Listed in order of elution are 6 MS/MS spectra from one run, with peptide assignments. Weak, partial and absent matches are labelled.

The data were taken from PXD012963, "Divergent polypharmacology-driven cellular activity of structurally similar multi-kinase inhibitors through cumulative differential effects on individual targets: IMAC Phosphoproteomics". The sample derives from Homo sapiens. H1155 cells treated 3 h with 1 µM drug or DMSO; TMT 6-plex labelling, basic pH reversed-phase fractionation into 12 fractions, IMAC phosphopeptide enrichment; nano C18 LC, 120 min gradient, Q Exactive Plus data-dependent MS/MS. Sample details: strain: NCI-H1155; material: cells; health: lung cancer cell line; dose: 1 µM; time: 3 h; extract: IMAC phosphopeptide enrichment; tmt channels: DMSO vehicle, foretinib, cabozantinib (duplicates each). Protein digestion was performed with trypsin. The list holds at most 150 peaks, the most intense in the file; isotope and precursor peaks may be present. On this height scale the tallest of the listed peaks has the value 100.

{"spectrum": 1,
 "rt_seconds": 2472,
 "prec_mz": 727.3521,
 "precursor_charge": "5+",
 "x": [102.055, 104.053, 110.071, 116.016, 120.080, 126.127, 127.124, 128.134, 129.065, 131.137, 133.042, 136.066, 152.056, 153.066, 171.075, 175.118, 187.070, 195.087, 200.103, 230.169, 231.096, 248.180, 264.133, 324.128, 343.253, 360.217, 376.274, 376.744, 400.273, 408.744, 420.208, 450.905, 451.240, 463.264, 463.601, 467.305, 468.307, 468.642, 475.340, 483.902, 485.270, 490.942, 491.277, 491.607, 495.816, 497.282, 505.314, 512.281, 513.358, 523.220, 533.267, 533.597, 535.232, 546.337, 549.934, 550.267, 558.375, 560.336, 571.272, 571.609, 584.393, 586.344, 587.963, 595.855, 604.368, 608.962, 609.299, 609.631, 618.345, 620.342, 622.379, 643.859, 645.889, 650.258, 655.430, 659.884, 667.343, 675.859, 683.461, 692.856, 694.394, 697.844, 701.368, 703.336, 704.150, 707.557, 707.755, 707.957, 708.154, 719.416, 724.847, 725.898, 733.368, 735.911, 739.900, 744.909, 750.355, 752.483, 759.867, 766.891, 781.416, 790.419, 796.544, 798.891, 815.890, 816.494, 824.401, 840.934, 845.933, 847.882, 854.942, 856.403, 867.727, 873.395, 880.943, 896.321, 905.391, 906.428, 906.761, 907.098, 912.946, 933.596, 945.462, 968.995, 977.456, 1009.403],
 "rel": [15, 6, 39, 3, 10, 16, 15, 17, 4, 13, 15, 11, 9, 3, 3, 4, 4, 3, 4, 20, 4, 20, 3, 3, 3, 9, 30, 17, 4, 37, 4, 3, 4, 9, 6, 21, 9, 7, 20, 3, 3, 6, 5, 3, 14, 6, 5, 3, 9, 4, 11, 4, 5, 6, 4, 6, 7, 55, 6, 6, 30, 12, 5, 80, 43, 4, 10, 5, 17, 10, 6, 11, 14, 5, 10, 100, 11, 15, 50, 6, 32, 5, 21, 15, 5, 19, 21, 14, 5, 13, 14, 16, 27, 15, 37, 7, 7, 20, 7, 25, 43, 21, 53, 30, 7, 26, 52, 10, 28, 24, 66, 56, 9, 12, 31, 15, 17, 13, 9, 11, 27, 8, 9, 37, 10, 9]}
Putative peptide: [+229.1629]-LGLAVIHGEAQC[+58.0055]TELDMDDGRHS[+79.9663]PPM[+15.9949]VK[+229.1629] with an M+1 precursor
Est. probability: 0.90
Runners-up: n/a
Identified fragments: 659.88: b11^2; 595.86: b10^2; 856.40: y13-H3PO4^2; 560.34: b9^2; 796.54: b6; 683.46: b5; 604.37: y3-H2O; 110.07: immonium H; 408.74: y5^2; 376.27: y1; 584.39: b4; 798.89: y12-H3PO4^2; 912.95: y14-H3PO4^2; 733.37: y11-H3PO4^2; 847.88: y12^2; 467.31: b7^2; 707.76: precursor-H3PO4^5 isotope; 752.48: y5-CH4SO; 475.34: y2; 230.17: whole tag; 707.56: precursor-H3PO4^5; 618.35: y9-H3PO4^2; 376.74: y5-CH4SO^2; 128.13: reporter; 905.39: y13^2; 126.13: reporter; 675.86: y10-H3PO4^2; 127.12: reporter; 102.06: immonium E; 495.82: b8^2; 724.85: y10^2; 707.96: precursor-H3PO4^5 2nd isotope; 131.14: reporter; 873.40: y13-CH4SO^2; 655.43: y4-CH4SO; 360.22: y4^2; 513.36: b3; 933.60: b7; 558.38: y3-CH4SO; 622.38: y3; 104.05: immonium M; 708.15: precursor-H3PO4^5 3rd isotope; 231.10: internal TE; 200.10: internal AQ; 187.07: internal GE; 400.27: b2; 343.25: b1; 195.09: internal HG; 324.13: internal HGE

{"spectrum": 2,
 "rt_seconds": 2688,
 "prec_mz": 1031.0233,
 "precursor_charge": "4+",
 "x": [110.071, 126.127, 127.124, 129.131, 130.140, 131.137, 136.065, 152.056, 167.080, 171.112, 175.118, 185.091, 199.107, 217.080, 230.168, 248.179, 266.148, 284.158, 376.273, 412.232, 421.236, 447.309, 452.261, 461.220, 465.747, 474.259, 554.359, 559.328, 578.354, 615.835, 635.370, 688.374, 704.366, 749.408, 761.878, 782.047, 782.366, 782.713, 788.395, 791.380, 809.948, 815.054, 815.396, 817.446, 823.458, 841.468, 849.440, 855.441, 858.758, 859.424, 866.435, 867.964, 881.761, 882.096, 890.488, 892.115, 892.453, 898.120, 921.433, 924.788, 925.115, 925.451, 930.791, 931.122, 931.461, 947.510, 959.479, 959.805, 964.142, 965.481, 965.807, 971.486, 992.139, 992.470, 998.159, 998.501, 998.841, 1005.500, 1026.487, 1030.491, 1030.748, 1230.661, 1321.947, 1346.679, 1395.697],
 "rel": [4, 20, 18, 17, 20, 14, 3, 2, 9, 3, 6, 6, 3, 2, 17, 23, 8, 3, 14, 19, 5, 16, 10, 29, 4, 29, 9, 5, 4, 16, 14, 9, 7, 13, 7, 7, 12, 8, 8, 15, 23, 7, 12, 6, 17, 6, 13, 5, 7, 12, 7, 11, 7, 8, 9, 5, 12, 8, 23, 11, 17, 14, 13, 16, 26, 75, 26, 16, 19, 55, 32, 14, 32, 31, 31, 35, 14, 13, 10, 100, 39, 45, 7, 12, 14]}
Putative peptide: [+229.1629]-RVS[+79.9663]GPDPK[+229.1629]PGSN[+0.9840]C[+58.0055]SPAQSVLSEVPSVPTNGMAK[+229.1629] with an M+1 precursor
Est. probability: 0.70
Runners-up: [+229.1629]-RVS[+79.9663]GPDPK[+229.1629]PGSNC[+58.0055]SPAQSVLSEVPSVPTNGMAK[+229.1629] with an M+2 precursor - 0.20
The extra dalton could be deamidation or an isotope peak.
Identified fragments (first sequence): 947.51: y7; 1230.66: y10; 461.22: b6^2; 474.26: y7^2; 921.43: b6; 126.13: reporter; 130.14: reporter; 964.14: b23^3; 412.23: b6-H3PO4^2; 127.12: reporter; 129.13: reporter; 230.17: whole tag; 823.46: b6-H3PO4; 615.84: y10^2; 447.31: y2; 131.14: reporter; 376.27: y1; 635.37: y4; 749.41: y5; 554.36: b3-H3PO4; 688.37: b8^2; 167.08: internal SP-H2O; 788.40: b5-H2O; 266.15: internal VPS-H2O; 866.44: b12^2; 817.45: b12-H3PO4^2; 185.09: internal SP; 578.35: y3; 465.75: y7-NH3^2; 199.11: internal PT; 284.16: internal VPS; 171.11: internal PT-CO; 217.08: internal SE

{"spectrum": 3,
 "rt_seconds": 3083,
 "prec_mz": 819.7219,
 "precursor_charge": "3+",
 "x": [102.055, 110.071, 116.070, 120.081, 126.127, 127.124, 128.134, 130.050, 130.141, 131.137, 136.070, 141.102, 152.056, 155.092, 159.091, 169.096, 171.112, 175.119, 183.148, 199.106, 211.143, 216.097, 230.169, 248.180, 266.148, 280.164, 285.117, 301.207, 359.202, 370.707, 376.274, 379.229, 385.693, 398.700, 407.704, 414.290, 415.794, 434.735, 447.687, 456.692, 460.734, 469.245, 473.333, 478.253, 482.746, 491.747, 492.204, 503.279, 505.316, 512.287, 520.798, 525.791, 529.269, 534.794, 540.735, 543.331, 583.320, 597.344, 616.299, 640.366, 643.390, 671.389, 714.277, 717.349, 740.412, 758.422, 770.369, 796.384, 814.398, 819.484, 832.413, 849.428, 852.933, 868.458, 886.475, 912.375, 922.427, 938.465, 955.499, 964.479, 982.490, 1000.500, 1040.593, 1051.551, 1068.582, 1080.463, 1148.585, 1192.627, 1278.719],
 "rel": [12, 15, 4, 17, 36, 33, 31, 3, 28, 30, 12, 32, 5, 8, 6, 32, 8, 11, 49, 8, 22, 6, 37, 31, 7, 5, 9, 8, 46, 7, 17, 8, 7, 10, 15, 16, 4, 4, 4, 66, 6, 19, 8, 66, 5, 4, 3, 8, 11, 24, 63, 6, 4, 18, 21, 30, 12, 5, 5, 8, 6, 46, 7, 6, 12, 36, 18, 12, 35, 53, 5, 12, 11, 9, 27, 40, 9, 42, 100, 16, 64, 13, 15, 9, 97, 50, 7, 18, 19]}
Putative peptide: [TMT6plex]-ALEQSQS[Phospho]LPLPAPTSTS[Phospho]PSR with an M+1 precursor
Est. probability: 0.90
Runners-up: n/a
Intensity explained: 65%; Stretches of unproven order: S7-L10, P13-T14, S15-S17, P18-S19
Identified fragments: 955.50: b7-H3PO4; 1068.58: b8-H3PO4; 456.69: y8^2; 982.49: y10-H3PO4; 1080.46: y10; 183.15: internal LP-CO; 359.20: y3; 671.39: b4; 912.38: y8; 230.17: whole tag; 126.13: reporter; 758.42: b5; 814.40: y8-H3PO4; 127.12: reporter; 169.10: internal PA; 141.10: internal PA-CO; 128.13: reporter; 131.14: reporter; 543.33: b3; 130.14: reporter; 886.48: b6; 211.14: internal LP; 540.74: y10^2; 1278.72: b10-H3PO4; 1192.63: y12-H3PO4; 414.29: b2; 407.70: y8-H3PO4^2; 740.41: b5-H2O; 102.06: immonium E; 175.12: y1; 868.46: b6-H2O; 199.11: internal PT; 379.23: internal PLPA; 171.11: internal PT-CO; 301.21: b1; 714.28: y6; 266.15: internal PAP; 717.35: y7-H3PO4; 643.39: a4; 216.10: internal QS; 616.30: y6-H3PO4; 529.27: y5-H3PO4; 447.69: y8-H2O^2; 491.75: y10-H3PO4^2; 492.20: y9^2

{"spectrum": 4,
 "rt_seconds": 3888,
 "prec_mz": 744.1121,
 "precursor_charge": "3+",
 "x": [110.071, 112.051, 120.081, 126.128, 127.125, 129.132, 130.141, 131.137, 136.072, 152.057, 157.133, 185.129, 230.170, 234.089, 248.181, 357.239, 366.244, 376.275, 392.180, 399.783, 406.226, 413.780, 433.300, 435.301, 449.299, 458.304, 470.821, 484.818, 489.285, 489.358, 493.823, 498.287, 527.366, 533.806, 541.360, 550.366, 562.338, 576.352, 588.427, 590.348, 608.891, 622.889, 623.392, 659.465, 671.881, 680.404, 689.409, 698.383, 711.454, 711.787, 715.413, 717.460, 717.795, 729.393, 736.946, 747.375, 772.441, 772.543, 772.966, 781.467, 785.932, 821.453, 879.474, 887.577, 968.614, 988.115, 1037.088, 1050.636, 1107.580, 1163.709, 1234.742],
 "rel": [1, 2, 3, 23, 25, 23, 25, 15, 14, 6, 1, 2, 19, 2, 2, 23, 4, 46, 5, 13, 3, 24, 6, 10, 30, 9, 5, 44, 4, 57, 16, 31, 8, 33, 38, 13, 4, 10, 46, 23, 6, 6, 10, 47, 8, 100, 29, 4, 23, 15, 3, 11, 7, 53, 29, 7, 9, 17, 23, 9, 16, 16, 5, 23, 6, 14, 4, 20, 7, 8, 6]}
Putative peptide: [TMT6plex]-K[TMT6plex]GS[Phospho]LAALYDLAVLK[TMT6plex] with an M+1 precursor
Est. probability: 0.99
Runners-up: n/a
Intensity explained: 75%; Stretches of unproven order: K1-S3, L4-A5
Identified fragments: 680.40: b9-H3PO4^2; 489.36: y2; 729.39: b9^2; 659.47: y4; 588.43: y3; 376.28: y1; 484.82: b6-H3PO4^2; 541.36: b7-H3PO4^2; 533.81: b6^2; 498.29: b5^2; 449.30: b5-H3PO4^2; 736.95: b10-H3PO4^2; 127.13: reporter; 130.14: reporter; 413.78: b4-H3PO4^2; 357.24: b3-H3PO4^2; 126.13: reporter; 129.13: reporter; 772.97: y13-H3PO4^2; 590.35: b7^2; 887.58: y6; 1050.64: y7; 230.17: whole tag; 772.54: y5; 785.93: b10^2; 821.45: b11^2; 131.14: reporter; 623.39: b8-H3PO4^2 isotope; 671.88: b8^2; 622.89: b8-H3PO4^2; 392.18: internal LYD; 489.29: b5-H2O^2; 406.23: b3^2; 185.13: internal LA; 157.13: internal LA-CO

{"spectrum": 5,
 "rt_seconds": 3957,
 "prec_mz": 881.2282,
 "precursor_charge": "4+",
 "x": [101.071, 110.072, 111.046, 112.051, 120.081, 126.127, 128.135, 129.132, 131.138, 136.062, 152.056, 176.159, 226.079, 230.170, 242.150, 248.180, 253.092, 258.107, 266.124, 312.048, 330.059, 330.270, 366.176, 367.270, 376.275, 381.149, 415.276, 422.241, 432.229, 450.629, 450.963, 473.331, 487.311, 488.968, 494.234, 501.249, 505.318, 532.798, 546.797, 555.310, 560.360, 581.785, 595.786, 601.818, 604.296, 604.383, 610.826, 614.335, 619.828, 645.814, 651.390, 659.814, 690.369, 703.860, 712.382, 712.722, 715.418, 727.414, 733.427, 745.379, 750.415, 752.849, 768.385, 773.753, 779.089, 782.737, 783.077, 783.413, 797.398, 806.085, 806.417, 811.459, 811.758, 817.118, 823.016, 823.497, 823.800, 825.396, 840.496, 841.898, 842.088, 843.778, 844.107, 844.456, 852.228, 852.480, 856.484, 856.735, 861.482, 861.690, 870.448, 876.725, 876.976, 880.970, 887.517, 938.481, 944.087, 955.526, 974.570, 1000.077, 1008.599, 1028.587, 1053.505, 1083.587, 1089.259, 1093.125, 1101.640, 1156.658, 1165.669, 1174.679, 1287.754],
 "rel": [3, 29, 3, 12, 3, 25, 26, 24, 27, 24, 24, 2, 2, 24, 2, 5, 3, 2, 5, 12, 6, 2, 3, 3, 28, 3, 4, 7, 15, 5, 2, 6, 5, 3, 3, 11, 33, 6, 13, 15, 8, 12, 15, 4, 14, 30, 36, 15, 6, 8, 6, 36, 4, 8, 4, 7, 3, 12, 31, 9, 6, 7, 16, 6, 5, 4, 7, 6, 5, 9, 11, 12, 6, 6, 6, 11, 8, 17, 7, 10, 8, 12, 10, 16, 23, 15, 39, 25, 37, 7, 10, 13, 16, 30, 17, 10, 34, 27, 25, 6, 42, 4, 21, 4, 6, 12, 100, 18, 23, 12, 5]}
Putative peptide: [TMT6plex]-SDS[Phospho]LILDHQWELEK[TMT6plex]LSLLQEVEK[TMT6plex] with an M+2 precursor
Est. probability: 0.95
Runners-up: [TMT6plex]-S[Phospho]DSLILDHQWELEK[TMT6plex]LSLLQEVEK[TMT6plex] with an M+2 precursor - 0.05
The doubt is over which residue is modified.
Intensity explained: 62%; Stretches of unproven order: S1-D2, S3-I5, L12-E13, K14-L15
Identified fragments (first sequence): 1101.64: y14^2; 1008.60: y13^2; 861.48: y5; 610.83: b9-H3PO4^2; 659.81: b9^2; 944.09: y12^2; 505.32: y2; 733.43: y4; 604.38: y3; 110.07: immonium H; 376.28: y1; 955.53: b7-H3PO4; 131.14: reporter; 128.14: reporter; 126.13: reporter; 974.57: y6; 230.17: whole tag; 129.13: reporter; 1165.67: y15^2; 1053.51: b7; 825.40: b5; 768.39: b11-H3PO4^2; 844.46: y5-NH3; 614.34: b4-H3PO4; 432.23: b2; 595.79: b8^2; 546.80: b8-H3PO4^2; 727.41: b5-H3PO4; 1093.13: y14-NH3^2; 1174.68: y8; 501.25: b3-H3PO4; 938.48: b6; 703.86: b10-H3PO4^2; 752.85: b10^2; 783.08: b15^3 isotope; 840.50: b6-H3PO4; 422.24: y5-H2O^2; 783.41: b15^3 2nd isotope; 811.76: b16^3; 823.02: y10^2; 1000.08: y13-NH3^2; 266.12: internal HQ; 797.40: a5; 487.31: y2-H2O; 782.74: b15^3; 253.09: internal DH; 101.07: immonium Q; 715.42: y4-H2O; 381.15: internal DHQ; 494.23: internal LDHQ; 366.18: internal LDH; 242.15: internal LQ; 258.11: internal QE

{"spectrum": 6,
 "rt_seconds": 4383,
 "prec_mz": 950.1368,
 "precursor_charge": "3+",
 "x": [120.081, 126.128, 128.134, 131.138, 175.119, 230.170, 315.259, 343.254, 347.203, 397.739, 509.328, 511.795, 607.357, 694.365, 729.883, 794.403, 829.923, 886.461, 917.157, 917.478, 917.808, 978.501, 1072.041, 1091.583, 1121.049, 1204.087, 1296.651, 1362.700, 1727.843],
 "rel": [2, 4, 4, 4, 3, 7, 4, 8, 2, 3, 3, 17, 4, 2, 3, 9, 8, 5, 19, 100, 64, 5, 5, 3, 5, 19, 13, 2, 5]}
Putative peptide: [TMT6plex]-LPS[Phospho]ERLDFSMAEALNQEFLATR with an M+1 precursor
Est. probability: 0.99
Runners-up: n/a
Intensity explained: 41%; Stretches of unproven order: P2-S3, E4-D7, F8-M10, A11-A13, N15-E17, F18-L19, A20-T21
Identified fragments: 1204.09: y21-H3PO4^2; 511.80: b7-H3PO4^2; 794.40: b12-H3PO4^2; 343.25: b1; 829.92: b13-H3PO4^2; 230.17: whole tag; 1727.84: y15; 1072.04: b17-H3PO4^2; 1121.05: y19^2; 886.46: b14-H3PO4^2; 978.50: y8; 315.26: a1; 126.13: reporter; 128.13: reporter; 607.36: y5; 131.14: reporter; 729.88: b11-H3PO4^2; 175.12: y1; 1091.58: y9; 397.74: b5-H3PO4^2; 509.33: b3-H3PO4; 1362.70: y12; 694.37: b10-H3PO4^2; 120.08: immonium F; 347.20: y3